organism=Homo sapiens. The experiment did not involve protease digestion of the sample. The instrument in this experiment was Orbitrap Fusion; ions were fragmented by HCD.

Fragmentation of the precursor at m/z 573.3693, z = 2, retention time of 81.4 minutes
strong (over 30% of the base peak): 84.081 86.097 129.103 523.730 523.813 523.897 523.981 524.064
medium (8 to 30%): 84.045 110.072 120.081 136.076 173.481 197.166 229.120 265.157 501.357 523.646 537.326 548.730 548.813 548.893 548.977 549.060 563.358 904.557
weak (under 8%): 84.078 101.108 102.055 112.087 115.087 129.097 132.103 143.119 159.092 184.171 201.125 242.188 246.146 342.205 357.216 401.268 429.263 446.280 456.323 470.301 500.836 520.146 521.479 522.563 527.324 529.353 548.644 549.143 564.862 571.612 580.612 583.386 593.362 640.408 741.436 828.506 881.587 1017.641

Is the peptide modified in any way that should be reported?
No reportable modification.

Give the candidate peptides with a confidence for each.
KIDIIKGLFV
Match probability: 0.99

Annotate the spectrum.
265.157 is y2 | 563.358 is y5 | 904.557 is y8 | 1017.641 is y9 | 242.188 is b2 | 357.216 is b3 | 470.301 is b4 | 583.386 is b5 | 881.587 is b8 | 101.108 is a1 | 564.862 is prec-17^2 | 84.081 is Imm-K-17 | 86.097 is Imm-L/I | 120.081 is Imm-F

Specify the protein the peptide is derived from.
DNA ligase 1 (LIG1, P18858), residues 423 to 432.

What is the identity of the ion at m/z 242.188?
The peak at m/z 242.188 comes from b2, that is, the first 2 residues (KI), charge 1+.

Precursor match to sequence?
Theory gives m/z 573.3683; the error is then +1.8 ppm.